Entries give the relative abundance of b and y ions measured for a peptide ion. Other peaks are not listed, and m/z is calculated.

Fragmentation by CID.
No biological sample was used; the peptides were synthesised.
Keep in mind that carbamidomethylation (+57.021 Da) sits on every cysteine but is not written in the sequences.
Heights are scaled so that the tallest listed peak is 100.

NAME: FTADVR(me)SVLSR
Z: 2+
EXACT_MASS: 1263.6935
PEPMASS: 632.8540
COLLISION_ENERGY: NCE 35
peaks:
[366.230,1] y_6++
[375.235,2] y_3+
[415.764,100] y_7++
[435.187,1] b_4+
[473.277,2] y_8++
[474.303,3] y_4+
[508.796,1] y_9++
[545.798,1] b_10++
[559.320,2] y_10++
[561.336,10] y_5+
[704.373,1] b_6+
[890.473,2] b_8+
[1003.557,3] b_9+
[1090.589,4] b_10+
//

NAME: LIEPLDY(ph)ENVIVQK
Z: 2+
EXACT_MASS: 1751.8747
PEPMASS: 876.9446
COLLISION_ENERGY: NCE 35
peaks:
[275.171,1] y_2+
[356.218,2] b_3+
[374.240,5] y_3+
[487.324,9] y_4+
[586.392,1] y_5+
[650.813,2] y_10++
[681.382,1] b_6+
[699.339,100] y_11++
[700.435,5] y_6+
[763.861,15] y_12++
[820.403,1] y_13++
[829.478,3] y_7+
[1072.507,5] y_8+
[1187.534,6] y_9+
[1266.565,4] b_10+
[1300.618,1] y_10+
[1379.649,4] b_11+
[1397.671,20] y_11+
[1478.718,3] b_12+
//

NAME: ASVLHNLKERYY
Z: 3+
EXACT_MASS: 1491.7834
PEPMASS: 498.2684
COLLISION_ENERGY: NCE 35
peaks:
[159.076,3] b_2+
[182.081,1] y_1+
[258.145,3] b_3+
[345.145,1] y_2+
[371.229,2] b_4+
[379.695,2] y_5++
[432.259,1] b_8++
[436.237,2] y_6++
[508.288,1] b_5+
[561.788,40] y_8++
[618.330,59] y_9++
[630.288,9] y_4+
[656.362,3] b_11++
[667.864,100] y_10++
[711.380,37] y_11++
[735.415,3] b_7+
[758.383,3] y_5+
[871.467,1] y_6+
[985.510,2] y_7+
//

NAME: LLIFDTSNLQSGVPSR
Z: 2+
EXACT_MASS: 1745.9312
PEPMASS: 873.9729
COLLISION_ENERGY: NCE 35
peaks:
[340.259,2] b_3+
[359.204,100] y_3+
[458.272,6] y_4+
[487.328,2] b_4+
[515.294,11] y_5+
[602.355,31] b_5+
[703.403,4] b_6+
[704.347,3] y_13++
[730.384,17] y_7+
[760.889,5] y_14++
[790.435,2] b_7+
[843.468,8] y_8+
[904.477,3] b_8+
[957.511,8] y_9+
[1017.562,11] b_9+
[1044.543,8] y_10+
[1145.591,25] y_11+
[1232.652,7] b_11+
[1260.618,11] y_12+
[1289.674,5] b_12+
[1388.742,95] b_13+
[1407.686,7] y_13+
[1520.770,1] y_14+
[1572.827,2] b_15+
//

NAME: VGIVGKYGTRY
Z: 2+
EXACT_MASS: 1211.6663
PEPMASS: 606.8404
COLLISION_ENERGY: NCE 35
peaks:
[182.081,3] y_1+
[270.181,21] b_3+
[338.182,2] y_2+
[369.250,10] b_4+
[394.208,3] y_6++
[422.719,59] y_7++
[426.271,12] b_5+
[438.253,5] b_9++
[439.230,5] y_3+
[472.253,47] y_8++
[496.251,34] y_4+
[516.303,49] b_10++
[528.795,23] y_9++
[554.366,6] b_6+
[557.306,47] y_10++
[659.315,74] y_5+
[717.429,16] b_7+
[774.451,29] b_8+
[787.410,25] y_6+
[844.431,100] y_7+
[875.499,2] b_9+
[943.500,30] y_8+
[1031.600,1] b_10+
[1056.584,2] y_9+
[1113.605,2] y_10+
//

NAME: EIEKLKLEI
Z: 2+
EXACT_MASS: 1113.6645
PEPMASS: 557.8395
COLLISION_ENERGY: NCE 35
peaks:
[243.134,34] b_2+
[250.639,6] b_4++
[261.145,17] y_2+
[308.207,4] y_5++
[371.229,6] b_6++
[372.177,11] b_3+
[374.229,8] y_3+
[427.771,21] b_7++
[436.776,13] y_7++
[492.292,100] b_8++
[493.318,23] y_8++
[500.271,11] b_4+
[502.324,30] y_4+
[613.356,13] b_5+
[615.408,23] y_5+
[741.451,17] b_6+
[743.503,17] y_6+
[854.535,19] b_7+
[872.545,25] y_7+
[983.577,11] b_8+
//

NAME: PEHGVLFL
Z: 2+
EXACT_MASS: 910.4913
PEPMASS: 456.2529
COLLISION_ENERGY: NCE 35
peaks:
[132.102,4] y_1+
[211.095,2] b_4++
[227.103,3] b_2+
[260.629,2] b_5++
[279.170,59] y_2+
[317.171,6] b_6++
[343.205,9] y_6++
[364.162,5] b_3+
[390.706,100] b_7++
[392.254,17] y_3+
[407.727,2] y_7++
[421.183,4] b_4+
[491.323,1] y_4+
[520.251,29] b_5+
[548.344,3] y_5+
[633.336,78] b_6+
[685.403,2] y_6+
[780.404,43] b_7+
//

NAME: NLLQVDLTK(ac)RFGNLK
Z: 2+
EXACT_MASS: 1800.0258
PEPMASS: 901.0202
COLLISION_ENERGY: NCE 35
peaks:
[260.197,2] y_2+
[341.218,36] b_3+
[374.240,3] y_3+
[431.261,13] y_4+
[469.277,13] b_4+
[534.308,7] b_9++
[559.838,8] y_9++
[568.345,19] b_5+
[578.330,25] y_5+
[612.359,5] b_10++
[617.351,5] y_10++
[666.885,12] y_11++
[683.372,17] b_6+
[685.893,3] b_11++
[714.404,13] b_12++
[730.915,17] y_12++
[734.431,36] y_6+
[771.425,18] b_13++
[787.457,99] y_13++
[796.456,8] b_7+
[827.967,32] b_14++
[843.999,18] y_14++
[904.536,3] y_7+
[1005.584,39] y_8+
[1067.609,5] b_9+
[1118.668,100] y_9+
[1223.711,32] b_10+
[1233.695,80] y_10+
[1332.763,48] y_11+
[1370.779,22] b_11+
[1427.801,15] b_12+
[1460.822,28] y_12+
[1541.844,13] b_13+
[1573.906,5] y_13+
[1654.927,9] b_14+
//

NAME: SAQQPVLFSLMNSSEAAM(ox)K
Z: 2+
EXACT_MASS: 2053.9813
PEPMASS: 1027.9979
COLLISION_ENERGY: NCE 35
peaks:
[365.185,4] y_3+
[415.194,8] b_4+
[436.222,8] y_4+
[549.252,3] y_10++
[565.265,4] y_5+
[611.315,9] b_6+
[652.297,8] y_6+
[722.844,2] y_13++
[724.399,20] b_7+
[739.329,13] y_7+
[820.905,10] y_15++
[853.372,44] y_8+
[871.467,36] b_8+
[884.934,16] y_16++
[948.963,14] y_17++
[958.499,13] b_9+
[984.412,40] y_9+
[1071.583,11] b_10+
[1097.497,23] y_10+
[1184.529,90] y_11+
[1202.624,17] b_11+
[1316.667,9] b_12+
[1331.597,73] y_12+
[1403.699,7] b_13+
[1444.681,43] y_13+
[1490.731,2] b_14+
[1543.750,5] y_14+
[1619.773,7] b_15+
[1640.802,100] y_15+
[1690.811,7] b_16+
[1761.848,6] b_17+
[1768.861,5] y_16+
[1908.883,4] b_18+
//